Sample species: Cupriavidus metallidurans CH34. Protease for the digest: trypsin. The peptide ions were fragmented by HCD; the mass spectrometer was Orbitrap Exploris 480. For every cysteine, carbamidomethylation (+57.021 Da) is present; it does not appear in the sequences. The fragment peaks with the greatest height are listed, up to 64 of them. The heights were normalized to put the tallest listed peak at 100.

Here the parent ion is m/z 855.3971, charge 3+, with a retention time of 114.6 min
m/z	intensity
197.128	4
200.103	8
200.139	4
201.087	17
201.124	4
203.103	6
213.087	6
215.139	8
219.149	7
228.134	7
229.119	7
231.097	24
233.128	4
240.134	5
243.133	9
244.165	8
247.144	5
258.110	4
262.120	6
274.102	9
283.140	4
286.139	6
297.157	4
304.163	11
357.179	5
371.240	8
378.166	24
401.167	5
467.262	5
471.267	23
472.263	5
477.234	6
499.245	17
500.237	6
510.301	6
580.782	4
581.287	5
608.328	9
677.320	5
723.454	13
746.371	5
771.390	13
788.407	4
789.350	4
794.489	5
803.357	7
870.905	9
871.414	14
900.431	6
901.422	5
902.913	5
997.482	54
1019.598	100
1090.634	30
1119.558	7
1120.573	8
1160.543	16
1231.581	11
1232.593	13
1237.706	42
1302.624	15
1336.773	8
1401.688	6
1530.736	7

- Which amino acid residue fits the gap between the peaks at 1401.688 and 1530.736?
  Subtraction gives 129.048, which matches the residue mass of glutamate (E) (129.043).

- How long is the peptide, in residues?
  A total of 22 residues.

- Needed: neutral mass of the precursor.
  That works out to 2563.169 Da: (m/z − 1.00728) × 3.

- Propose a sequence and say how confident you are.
  AETGDWFNIEVAAYPEYHPQAR
Confidence in the match: very strong, 99%

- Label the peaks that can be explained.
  {"b_2": 201.087, "int. TGD": 274.102, "int. PQA": 297.157, "int. NIE": 357.179, "y_4": 471.267, "y_8++": 499.245, "y_9++": 580.782, "y_9++ isotope": 581.287, "y_5": 608.328, "y_6": 771.390, "y_7": 900.431, "y_8": 997.482, "y_9": 1160.543, "y_10": 1231.581, "y_10 isotope": 1232.593, "y_11": 1302.624, "y_12": 1401.688, "y_13": 1530.736}